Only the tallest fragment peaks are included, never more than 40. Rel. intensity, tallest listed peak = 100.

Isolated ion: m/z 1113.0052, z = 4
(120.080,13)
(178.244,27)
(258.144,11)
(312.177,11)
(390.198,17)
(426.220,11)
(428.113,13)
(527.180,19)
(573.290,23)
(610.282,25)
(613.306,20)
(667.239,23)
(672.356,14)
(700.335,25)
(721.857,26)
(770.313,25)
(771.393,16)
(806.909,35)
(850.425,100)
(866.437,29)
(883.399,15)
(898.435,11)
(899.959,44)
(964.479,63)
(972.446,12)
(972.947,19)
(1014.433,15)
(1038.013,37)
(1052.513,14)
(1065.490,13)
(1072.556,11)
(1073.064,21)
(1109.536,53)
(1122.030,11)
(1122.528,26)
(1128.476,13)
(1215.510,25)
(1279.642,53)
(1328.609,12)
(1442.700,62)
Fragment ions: 120.080 -> b2-17^2+ | 258.144 -> y2-18 | 390.198 -> y3 | 610.282 -> y5 | 613.306 -> b6 | 700.335 -> b7 | 770.313 -> y6 | 883.399 -> y7 | 1014.433 -> y8 | 1128.476 -> y9 | 1215.510 -> y10 | 1328.609 -> y11
Proposed peptide: RVGANDSPNSQVDNDNKYWIAQGQAMFNLSNMLC[+57.0215]GYNEK, 90%
Molecular formula: C188H286N56O64S3
Matched intensity: 21%
Source protein: Cell envelope biogenesis protein OmpA (CTI18_04755, A0A2G8IB58)
Residues whose order the peaks leave open: R1-D6, P8-N28, G35-Y36, N37-K39

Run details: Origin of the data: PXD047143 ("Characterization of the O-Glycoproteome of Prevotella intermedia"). Species sampled: Prevotella intermedia ATCC 25611 = DSM 20706. Conditions of this sample: strain: ATCC 25611. Cleaved with trypsin. Which instrument? Orbitrap Fusion Lumos.